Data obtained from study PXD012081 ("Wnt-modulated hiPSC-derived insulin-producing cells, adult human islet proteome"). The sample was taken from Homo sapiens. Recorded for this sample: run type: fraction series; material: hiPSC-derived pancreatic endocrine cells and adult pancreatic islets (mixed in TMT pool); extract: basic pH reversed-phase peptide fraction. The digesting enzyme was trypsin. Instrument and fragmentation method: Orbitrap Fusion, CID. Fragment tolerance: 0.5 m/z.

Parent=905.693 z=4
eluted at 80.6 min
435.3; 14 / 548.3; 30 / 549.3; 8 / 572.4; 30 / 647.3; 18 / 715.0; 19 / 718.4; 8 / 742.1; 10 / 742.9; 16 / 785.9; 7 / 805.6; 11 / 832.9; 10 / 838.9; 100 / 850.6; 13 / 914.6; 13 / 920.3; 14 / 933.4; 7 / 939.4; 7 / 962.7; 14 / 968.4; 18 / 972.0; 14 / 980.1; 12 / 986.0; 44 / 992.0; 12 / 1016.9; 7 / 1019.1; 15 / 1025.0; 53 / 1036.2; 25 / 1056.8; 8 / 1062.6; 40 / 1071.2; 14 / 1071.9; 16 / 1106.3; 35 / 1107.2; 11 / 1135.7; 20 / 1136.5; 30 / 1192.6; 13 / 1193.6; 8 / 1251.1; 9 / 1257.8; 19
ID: [+229.1629]-QLTPPEGSSK[+229.1629]SEQDQAENEGEDSAVLMER [99%]
PTMs: a TMT 6/10/11-plex tag on the N-terminus and a TMT 6/10/11-plex tag on K10
Theoretical neutral mass: 3618.7361 Da
Measured neutral mass: 3618.743 Da
Order not shown by the fragments: Q1-T3, P4-K10, N18-E19, G20-E21, M27-R29
Peak identities:
435.3; 14 (y3) / 548.3; 30 (y4) / 549.3; 8 (y4 13C) / 572.4; 30 (b3) / 647.3; 18 (y5) / 715.0; 19 (none) / 718.4; 8 (y6) / 742.1; 10 (none) / 742.9; 16 (b10 2+) / 785.9; 7 (b11 2+) / 805.6; 11 (y7) / 832.9; 10 (none) / 838.9; 100 (y15 2+ or b19 3+) / 850.6; 13 (b12 2+) / 914.6; 13 (b13 2+) / 920.3; 14 (y8) / 933.4; 7 (none) / 939.4; 7 (none) / 962.7; 14 (none) / 968.4; 18 (none) / 972.0; 14 (b14 2+) / 980.1; 12 (none) / 986.0; 44 (none) / 992.0; 12 (none) / 1016.9; 7 (none) / 1019.1; 15 (none) / 1025.0; 53 (y18 2+ or b25 3+) / 1036.2; 25 (b15 2+) / 1056.8; 8 (none) / 1062.6; 40 (b16-H2O 2+) / 1071.2; 14 (none) / 1071.9; 16 (b16 2+) / 1106.3; 35 (y10) / 1107.2; 11 (y10 13C) / 1135.7; 20 (none) / 1136.5; 30 (b17 2+) / 1192.6; 13 (none) / 1193.6; 8 (none) / 1251.1; 9 (none) / 1257.8; 19 (b19 2+)